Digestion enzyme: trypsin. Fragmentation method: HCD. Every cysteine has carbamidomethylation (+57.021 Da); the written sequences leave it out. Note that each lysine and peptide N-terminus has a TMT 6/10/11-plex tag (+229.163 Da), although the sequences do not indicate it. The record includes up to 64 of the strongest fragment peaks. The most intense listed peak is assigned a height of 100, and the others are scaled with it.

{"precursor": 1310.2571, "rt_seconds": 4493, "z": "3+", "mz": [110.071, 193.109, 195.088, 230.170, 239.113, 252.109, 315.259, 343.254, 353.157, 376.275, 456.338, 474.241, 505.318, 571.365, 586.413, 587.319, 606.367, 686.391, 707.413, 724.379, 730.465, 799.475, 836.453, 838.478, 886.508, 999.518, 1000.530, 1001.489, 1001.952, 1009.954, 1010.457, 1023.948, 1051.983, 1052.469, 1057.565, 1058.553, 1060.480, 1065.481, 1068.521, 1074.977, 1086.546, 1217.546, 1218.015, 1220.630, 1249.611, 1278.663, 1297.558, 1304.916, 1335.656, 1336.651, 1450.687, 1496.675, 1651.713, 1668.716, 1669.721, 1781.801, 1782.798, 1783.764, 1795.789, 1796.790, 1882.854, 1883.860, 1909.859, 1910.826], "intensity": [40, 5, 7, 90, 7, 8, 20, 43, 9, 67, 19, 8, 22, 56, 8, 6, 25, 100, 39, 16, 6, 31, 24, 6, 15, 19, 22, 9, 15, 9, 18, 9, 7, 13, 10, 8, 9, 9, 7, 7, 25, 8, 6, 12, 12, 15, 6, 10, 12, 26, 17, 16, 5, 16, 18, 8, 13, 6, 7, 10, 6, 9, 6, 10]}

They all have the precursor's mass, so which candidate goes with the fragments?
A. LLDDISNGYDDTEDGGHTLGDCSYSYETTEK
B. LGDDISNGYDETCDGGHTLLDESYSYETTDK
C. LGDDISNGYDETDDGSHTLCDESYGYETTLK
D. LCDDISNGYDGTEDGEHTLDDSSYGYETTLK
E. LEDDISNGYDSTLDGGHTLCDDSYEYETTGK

The answer is LLDDISNGYDDTEDGGHTLGDCSYSYETTEK, option A. Matched ions (b and y): 28 for A, 3 for B, 3 for C, 3 for D and 6 for E.

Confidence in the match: 99%
Ions assigned: 686.39: b4, 230.17: intact tag, 376.28: y1, 571.37: b3, 343.25: b1, 110.07: imm H, 707.41: y4, 799.48: b5, 1336.65: y9, 606.37: y3, 1086.55: y7, 836.45: y5, 1000.53: y6 iso1, 505.32: y2, 315.26: a1, 456.34: b2, 999.52: y6, 1010.46: y15++, 1669.72: y12 iso1, 1450.69: b11, 1668.72: y12, 1496.68: y10, 886.51: b6, 1001.95: y15-NH3++, 1782.80: y13 iso1, 1220.63: b9, 1249.61: y8, 1335.66: b10, 1057.57: b8, 1796.79: b14 iso1, 1065.48: b18-H2O++, 1883.86: y14 iso1, 353.16: internal-GGHT, 1023.95: b17++, 1781.80: y13, 252.11: internal-GGH, 239.11: internal-HT, 1795.79: b14, 195.09: internal-GH, 1882.85: y14, 1909.86: b16, 1297.56: y21++, 1651.71: y12-NH3